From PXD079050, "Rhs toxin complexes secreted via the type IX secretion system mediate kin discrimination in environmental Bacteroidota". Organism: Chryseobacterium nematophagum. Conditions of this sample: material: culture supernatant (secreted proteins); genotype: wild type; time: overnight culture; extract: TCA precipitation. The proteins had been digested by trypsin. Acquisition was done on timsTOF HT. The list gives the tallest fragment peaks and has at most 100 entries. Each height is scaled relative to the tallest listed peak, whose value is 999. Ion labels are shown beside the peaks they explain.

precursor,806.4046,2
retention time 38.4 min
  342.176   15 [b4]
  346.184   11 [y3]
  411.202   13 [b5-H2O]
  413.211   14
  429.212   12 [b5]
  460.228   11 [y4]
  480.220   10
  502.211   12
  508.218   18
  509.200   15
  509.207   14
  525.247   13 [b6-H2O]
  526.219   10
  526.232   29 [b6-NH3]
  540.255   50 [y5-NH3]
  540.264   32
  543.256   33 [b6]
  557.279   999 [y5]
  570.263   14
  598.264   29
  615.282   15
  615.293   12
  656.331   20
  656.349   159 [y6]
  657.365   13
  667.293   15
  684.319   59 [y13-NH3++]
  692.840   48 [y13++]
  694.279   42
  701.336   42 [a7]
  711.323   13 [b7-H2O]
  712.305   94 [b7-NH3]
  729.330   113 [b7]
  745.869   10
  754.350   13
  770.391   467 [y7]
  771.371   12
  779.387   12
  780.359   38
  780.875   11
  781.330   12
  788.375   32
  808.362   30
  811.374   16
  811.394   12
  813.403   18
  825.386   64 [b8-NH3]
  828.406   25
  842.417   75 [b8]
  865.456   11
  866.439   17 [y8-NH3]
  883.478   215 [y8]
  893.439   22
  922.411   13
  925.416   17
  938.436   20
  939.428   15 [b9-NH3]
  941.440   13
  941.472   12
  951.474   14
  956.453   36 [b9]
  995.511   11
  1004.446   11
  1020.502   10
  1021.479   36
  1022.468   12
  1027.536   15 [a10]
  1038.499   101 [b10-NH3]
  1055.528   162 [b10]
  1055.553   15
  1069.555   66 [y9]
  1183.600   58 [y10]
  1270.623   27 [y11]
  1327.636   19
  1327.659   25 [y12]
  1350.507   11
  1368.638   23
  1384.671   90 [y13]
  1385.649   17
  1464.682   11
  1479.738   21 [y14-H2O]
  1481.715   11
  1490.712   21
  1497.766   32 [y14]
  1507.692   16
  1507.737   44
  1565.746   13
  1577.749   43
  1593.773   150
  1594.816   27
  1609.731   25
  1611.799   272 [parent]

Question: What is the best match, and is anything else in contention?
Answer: NLGGSNWINVPNNGR (prob. 99%)

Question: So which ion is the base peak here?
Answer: The signal at m/z 557.279 corresponds to y5, namely the last 5 residues (PNNGR), charge 1+.

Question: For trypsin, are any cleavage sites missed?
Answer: None present.

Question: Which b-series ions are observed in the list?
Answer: b4, b5, b6, b7, b8, b9 and b10.